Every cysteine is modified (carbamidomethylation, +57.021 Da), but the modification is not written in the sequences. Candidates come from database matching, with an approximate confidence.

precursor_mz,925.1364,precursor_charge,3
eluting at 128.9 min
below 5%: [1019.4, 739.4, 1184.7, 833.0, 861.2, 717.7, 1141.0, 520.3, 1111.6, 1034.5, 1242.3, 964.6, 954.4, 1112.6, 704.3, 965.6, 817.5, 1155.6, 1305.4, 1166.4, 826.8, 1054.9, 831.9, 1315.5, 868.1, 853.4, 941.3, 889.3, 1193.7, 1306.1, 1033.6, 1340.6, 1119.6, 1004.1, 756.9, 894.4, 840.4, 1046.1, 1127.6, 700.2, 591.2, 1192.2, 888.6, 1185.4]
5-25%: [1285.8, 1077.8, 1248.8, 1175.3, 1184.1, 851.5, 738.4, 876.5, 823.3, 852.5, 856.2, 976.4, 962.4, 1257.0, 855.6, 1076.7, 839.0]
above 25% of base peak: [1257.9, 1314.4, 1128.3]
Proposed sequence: GFSDLTSDAGLKQLNDFLLDKSFIE (0.99)
Monoisotopic mass: 2772.3858 Da; Matched intensity: 16%; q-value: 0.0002; Measured neutral mass: 2772.387 Da; Residues the ladder does not order: G1-L5, T6-S7, G10-L11, K12-L14, N15-D16, D20-E25
What each peak is: 520.3: b5; 738.4: y6; 739.4: y6 M+1; 823.3: b8; 851.5: y7; 852.5: y7 M+1; 855.6: y14++; 876.5: b9-H2O or b24+++; 894.4: b9; 964.6: y8; 1033.6: y18++; 1111.6: y9; 1340.6: y11

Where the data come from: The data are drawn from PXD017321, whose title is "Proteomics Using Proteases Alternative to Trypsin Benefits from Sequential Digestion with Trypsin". Organism(s): Schizosaccharomyces pombe OY26. Experimental condition: strain: oy26; material: whole cell lysate; extract: in-gel digest with GluC. Digestion was done with Glu-C. Fragmentation was carried out by CID, with LTQ Orbitrap Elite as the instrument. The fragment scans are low resolution (about ±0.5 m/z).